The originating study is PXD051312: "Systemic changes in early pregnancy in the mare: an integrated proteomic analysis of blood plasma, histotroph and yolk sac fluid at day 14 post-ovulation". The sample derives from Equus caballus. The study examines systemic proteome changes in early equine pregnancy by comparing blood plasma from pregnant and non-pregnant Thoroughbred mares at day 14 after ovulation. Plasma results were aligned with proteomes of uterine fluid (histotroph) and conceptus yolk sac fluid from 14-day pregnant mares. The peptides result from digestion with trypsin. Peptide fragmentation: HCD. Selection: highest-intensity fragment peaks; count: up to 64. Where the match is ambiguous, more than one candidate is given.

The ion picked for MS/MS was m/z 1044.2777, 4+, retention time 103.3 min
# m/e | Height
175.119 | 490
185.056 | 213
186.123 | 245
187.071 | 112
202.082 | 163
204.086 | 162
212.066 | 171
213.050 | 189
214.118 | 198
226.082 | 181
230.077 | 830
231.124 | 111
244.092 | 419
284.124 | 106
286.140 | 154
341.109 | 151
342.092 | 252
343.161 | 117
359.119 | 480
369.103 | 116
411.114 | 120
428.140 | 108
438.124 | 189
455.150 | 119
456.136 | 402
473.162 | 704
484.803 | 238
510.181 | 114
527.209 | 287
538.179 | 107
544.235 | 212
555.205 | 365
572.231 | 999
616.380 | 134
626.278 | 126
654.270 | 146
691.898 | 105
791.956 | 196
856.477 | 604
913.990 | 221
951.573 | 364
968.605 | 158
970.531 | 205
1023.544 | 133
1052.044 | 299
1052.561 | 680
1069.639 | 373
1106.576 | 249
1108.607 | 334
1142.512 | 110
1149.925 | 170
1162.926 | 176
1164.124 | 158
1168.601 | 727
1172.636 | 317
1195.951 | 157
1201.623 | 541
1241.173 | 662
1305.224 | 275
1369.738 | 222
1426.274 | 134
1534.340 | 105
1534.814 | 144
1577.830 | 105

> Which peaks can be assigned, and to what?
b5 572.231 | b2 230.077 | y30 3+ 1168.601 | b4 473.162 | y21 2+ 1241.173 | y15 2+ 856.477 | y31 3+ 1201.623 | y1 175.119 | b3 359.119 | internal-NE 244.092 | b4-NH3 456.136 | b5-NH3 555.205 | y8-NH3 951.573 | y19 2+ 1108.607 | y20 2+ 1172.636 | y22 2+ 1305.224 | b3-NH3 342.092 | y28 3+ 1106.576 | internal-NV-CO 186.123 | y8 2+ 484.803 | y23 2+ 1369.738 | y16 2+ 913.990 | a5 544.235 | y17 2+ 970.531 | internal-NV 214.118 | y14 2+ 791.956 | b2-NH3 213.050 | internal-NE-H2O 226.082 | b2-H2O 212.066 | a2 202.082 | y8 968.605 | y20-NH3 2+ 1164.124 | internal-VGE 286.140 | b3-H2O 341.109 | b6-NH3 654.270 | y24 2+ 1426.274 | b4-H2O 455.150 | internal-ENV 343.161 | internal-GE 187.071 | y27 2+ 1577.830 | y12 2+ 691.898

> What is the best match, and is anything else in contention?
DNENVVGEYSSELEKHQLYIDETVNSNVPTNIRVLR
Reliability: near certain